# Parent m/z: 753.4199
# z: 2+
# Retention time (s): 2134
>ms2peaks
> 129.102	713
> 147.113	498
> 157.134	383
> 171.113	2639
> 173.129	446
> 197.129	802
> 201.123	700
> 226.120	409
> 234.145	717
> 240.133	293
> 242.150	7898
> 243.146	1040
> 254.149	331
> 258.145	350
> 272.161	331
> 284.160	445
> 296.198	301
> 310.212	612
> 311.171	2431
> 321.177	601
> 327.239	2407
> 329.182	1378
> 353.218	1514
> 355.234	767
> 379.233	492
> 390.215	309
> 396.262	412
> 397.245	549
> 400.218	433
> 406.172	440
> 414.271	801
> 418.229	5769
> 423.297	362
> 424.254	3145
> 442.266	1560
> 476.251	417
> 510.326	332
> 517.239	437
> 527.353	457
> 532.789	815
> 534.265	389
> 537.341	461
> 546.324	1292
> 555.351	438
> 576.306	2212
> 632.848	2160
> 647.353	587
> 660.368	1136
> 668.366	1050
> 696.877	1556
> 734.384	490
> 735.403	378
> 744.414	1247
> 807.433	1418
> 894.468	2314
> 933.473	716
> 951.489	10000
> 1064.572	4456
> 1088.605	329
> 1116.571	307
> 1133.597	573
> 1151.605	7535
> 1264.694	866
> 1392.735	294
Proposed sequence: LGALSLGSFNKPSSK (0.99)
Mods: none
Formula: C67H112N18O21
Theoretical neutral mass: 1504.8249 Da
Precursor neutral mass: 1504.825 Da
Order not shown by the fragments: none
Explained peaks: y9 = 951.489, b3 = 242.150, y11 = 1151.605, y4 = 418.229, y10 = 1064.572, b5-H2O = 424.254, b2 = 171.113, a4 = 327.239, y8 = 894.468, y11++ = 576.306, y12++ = 632.848, b5 = 442.266, y14++ = 696.877, y7 = 807.433, int(GALS) = 329.182, y5 = 546.324, parent-H2O++ = 744.414, y6 = 660.368, y13++ = 668.366, int(NK) = 243.146, y12 = 1264.694, y10++ = 532.789, a5 = 414.271, b4 = 355.234, y2 = 234.145, y9-H2O = 933.473, y1-H2O = 129.102, int(LS) = 201.123, y3 = 321.177, y11-H2O = 1133.597, y1 = 147.113, b6-H2O = 537.341, a6 = 527.353, int(LS-CO) = 173.129, int(GSFN) = 406.172, b6 = 555.351, y4-H2O = 400.218, y9++ = 476.251, int(SLG) = 258.145, int(ALS) = 272.161, int(ALS-H2O) = 254.149, b11 = 1088.605, int(FNK) = 390.215, y14 = 1392.735, int(SLG-H2O) = 240.133

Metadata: The sample: run type: standard. Peptides were fragmented with HCD. No biological sample was used; the peptides were synthesised.